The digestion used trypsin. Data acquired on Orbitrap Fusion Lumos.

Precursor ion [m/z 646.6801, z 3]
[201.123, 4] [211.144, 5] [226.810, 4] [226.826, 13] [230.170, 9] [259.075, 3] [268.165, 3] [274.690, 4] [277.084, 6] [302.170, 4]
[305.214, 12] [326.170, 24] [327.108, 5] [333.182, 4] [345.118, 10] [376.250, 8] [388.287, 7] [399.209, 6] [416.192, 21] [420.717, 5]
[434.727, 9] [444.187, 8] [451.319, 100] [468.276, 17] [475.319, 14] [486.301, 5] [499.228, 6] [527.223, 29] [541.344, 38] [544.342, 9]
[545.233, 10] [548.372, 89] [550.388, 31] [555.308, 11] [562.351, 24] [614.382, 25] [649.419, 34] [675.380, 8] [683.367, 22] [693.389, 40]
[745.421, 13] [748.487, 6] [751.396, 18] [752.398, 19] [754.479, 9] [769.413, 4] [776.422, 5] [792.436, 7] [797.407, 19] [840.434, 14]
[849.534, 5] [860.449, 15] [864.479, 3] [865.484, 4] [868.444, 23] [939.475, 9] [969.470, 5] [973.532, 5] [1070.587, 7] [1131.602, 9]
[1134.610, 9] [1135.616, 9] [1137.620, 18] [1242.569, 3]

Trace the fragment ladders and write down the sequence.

Neutral mass 1937.018 Da (precursor m/z 646.6801, 3+).

y series, reading in from the C-terminus, initial value water plus a proton (19.018):
y1 451.319: +432.301 = K(+304.21)
y2 614.382: +163.063 = Y
y3 745.421: +131.039 = M
y4 860.449: +115.028 = D
y5 973.532: +113.083 = L/I
y6 1070.587: +97.055 = P
Subtracting the last y ion from MH+: 867.44 = a stretch that the mass alone does not identify

From a start of one proton (1.007), the b ions read from the N-terminal end:
b1 468.276: +467.269 = Y with the terminal +304.21
b2 555.308: +87.032 = S
b3 683.367: +128.059 = Q
b4 797.407: +114.040 = N
b5 868.444: +71.037 = A

Match = (tmtpro)-YSQNAPLDMYK(tmtpro), mass (calc.) = 1937.021 Da. These steps cannot tell L from I.

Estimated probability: 99%
Annotation:
ion	m/z
y1	451.319
y2	614.382
y3	745.421
y4	860.449
y5	973.532
y6	1070.587
b1	468.276
b2	555.308
b3	683.367
b4	797.407
b5	868.444
a4	769.413
internal-PLD	326.170
tag ion	305.214